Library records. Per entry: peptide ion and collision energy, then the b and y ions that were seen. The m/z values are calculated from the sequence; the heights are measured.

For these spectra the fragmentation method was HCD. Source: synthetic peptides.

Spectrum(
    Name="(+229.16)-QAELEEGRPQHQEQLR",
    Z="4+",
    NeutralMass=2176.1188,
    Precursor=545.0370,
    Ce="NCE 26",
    peaks=[(416.890,11,"y10 3+"),(429.266,33,"b2"),(459.904,11,"y11 3+"),(502.262,11,"b11 3+"),(502.918,22,"y12 3+"),(540.613,22,"y13 3+"),(558.308,100,"b3"),(624.831,44,"y10 2+"),(671.393,33,"b4"),(673.363,22,"y5"),(684.359,33,"b10 2+"),(689.353,78,"y11 2+"),(752.889,33,"b11 2+"),(753.874,89,"y12 2+"),(800.435,11,"b5"),(810.422,22,"y6")]
)

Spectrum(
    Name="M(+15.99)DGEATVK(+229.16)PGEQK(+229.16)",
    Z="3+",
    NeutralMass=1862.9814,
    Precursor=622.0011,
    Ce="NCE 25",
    peaks=[(263.070,17,"b2"),(320.091,7,"b3"),(376.276,5,"y1"),(394.229,28,"y5 2+"),(449.134,22,"b4"),(504.334,6,"y2"),(520.171,10,"b5"),(539.276,61,"b8 2+"),(572.858,64,"y6 2+"),(621.218,5,"b6"),(672.916,45,"y8 2+"),(708.435,48,"y9 2+"),(772.956,12,"y10 2+"),(787.451,100,"y5"),(801.467,25,"y11 2+"),(858.980,8,"y12 2+"),(1077.545,8,"b8")]
)

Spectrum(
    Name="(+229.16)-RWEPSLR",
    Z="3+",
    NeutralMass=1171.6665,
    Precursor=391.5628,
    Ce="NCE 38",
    peaks=[(175.119,77,"y1"),(193.639,29,"b1 2+"),(236.648,18,"y4 2+"),(286.679,7,"b2 2+"),(288.203,11,"y2"),(351.200,60,"b3 2+"),(375.235,38,"y3"),(386.271,14,"b1"),(399.727,16,"b4 2+"),(443.243,38,"b5 2+"),(472.288,100,"y4"),(499.785,6,"b6 2+"),(572.351,1,"b2"),(601.330,5,"y5"),(701.393,2,"b3"),(787.410,7,"y6"),(885.478,3,"b5")]
)

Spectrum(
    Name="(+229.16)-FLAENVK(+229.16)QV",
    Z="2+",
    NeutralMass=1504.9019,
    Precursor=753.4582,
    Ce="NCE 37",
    peaks=[(246.145,1,"y2"),(377.239,100,"b1"),(490.323,51,"b2"),(561.360,31,"b3"),(603.403,43,"y3"),(630.889,48,"b7 2+"),(690.402,29,"b4"),(694.919,31,"b8 2+"),(702.471,13,"y4"),(804.445,32,"b5"),(816.514,20,"y5"),(903.514,19,"b6"),(945.557,15,"y6"),(1016.594,23,"y7"),(1129.678,19,"y8")]
)

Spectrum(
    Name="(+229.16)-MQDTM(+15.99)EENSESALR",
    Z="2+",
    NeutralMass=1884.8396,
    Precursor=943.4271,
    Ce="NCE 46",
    peaks=[(175.119,100,"y1"),(288.203,10,"y2"),(359.240,13,"y3"),(361.211,64,"b1"),(446.272,38,"y4"),(489.269,35,"b2"),(575.315,13,"y5"),(604.296,72,"b3"),(662.347,10,"y6"),(705.344,26,"b4"),(776.390,16,"y7"),(852.379,2,"b5"),(905.432,11,"y8"),(981.422,2,"b6"),(1034.475,6,"y9")]
)

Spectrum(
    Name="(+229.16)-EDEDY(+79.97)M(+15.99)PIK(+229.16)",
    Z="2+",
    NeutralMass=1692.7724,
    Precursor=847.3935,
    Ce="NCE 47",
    peaks=[(359.213,31,"b1"),(376.276,67,"y1"),(474.240,83,"b2"),(489.360,10,"y2"),(586.413,38,"y3"),(603.282,21,"b3"),(718.309,100,"b4"),(961.339,19,"b5")]
)

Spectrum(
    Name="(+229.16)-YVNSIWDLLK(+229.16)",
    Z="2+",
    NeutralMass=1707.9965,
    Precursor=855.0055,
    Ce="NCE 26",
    peaks=[(376.276,63,"y1"),(393.234,38,"b1"),(489.360,22,"y2"),(492.302,37,"b2"),(602.444,100,"y3"),(606.345,17,"b3"),(693.377,18,"b4"),(717.471,23,"y4"),(806.461,45,"b5"),(903.550,51,"y5"),(992.540,15,"b6"),(1016.634,11,"y6"),(1103.666,12,"y7"),(1107.567,86,"b7"),(1217.709,29,"y8"),(1220.651,16,"b8"),(1316.778,21,"y9"),(1333.735,25,"b9")]
)

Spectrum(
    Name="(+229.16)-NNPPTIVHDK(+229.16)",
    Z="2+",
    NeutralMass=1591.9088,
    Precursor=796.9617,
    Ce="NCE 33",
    peaks=[(344.213,48,"b1"),(376.276,94,"y1"),(458.256,100,"b2"),(491.303,29,"y2"),(555.309,22,"b3"),(568.337,33,"y8 2+"),(625.359,5,"y9 2+"),(628.362,45,"y3"),(727.430,29,"y4"),(753.409,14,"b5"),(840.514,5,"y5"),(866.493,23,"b6"),(941.562,5,"y6"),(965.562,18,"b7"),(1038.615,25,"y7"),(1102.621,10,"b8"),(1135.667,51,"y8"),(1217.648,19,"b9"),(1249.710,9,"y9")]
)

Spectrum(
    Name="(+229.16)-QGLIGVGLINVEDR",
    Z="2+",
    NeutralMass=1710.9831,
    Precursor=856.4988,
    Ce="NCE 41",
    peaks=[(175.119,100,"y1"),(290.146,44,"y2"),(358.229,49,"b1"),(415.250,66,"b2"),(419.188,8,"y3"),(518.257,8,"y4"),(528.334,81,"b3"),(632.300,12,"y5"),(641.418,36,"b4"),(698.440,49,"b5"),(745.384,8,"y6"),(797.508,21,"b6"),(854.530,54,"b7"),(858.468,3,"y7"),(915.489,20,"y8"),(967.614,32,"b8"),(1014.558,8,"y9"),(1071.579,36,"y10"),(1080.698,8,"b9"),(1184.663,25,"y11"),(1194.741,8,"b10"),(1297.747,7,"y12"),(1354.769,24,"y13"),(1537.879,6,"b13")]
)

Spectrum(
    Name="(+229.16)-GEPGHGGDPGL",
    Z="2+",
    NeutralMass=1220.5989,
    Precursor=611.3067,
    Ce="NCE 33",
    peaks=[(189.123,1,"y2"),(286.176,57,"y3"),(354.187,11,"b5 2+"),(382.698,8,"b6 2+"),(401.203,3,"y4"),(411.209,8,"b7 2+"),(416.234,16,"b2"),(468.215,4,"y10 2+"),(468.722,100,"b8 2+"),(515.246,1,"y6"),(517.249,5,"b9 2+"),(545.759,13,"b10 2+"),(570.308,10,"b4"),(652.305,1,"y7"),(707.367,7,"b5"),(764.389,2,"b6"),(806.379,2,"y9"),(821.410,2,"b7"),(936.437,23,"b8")]
)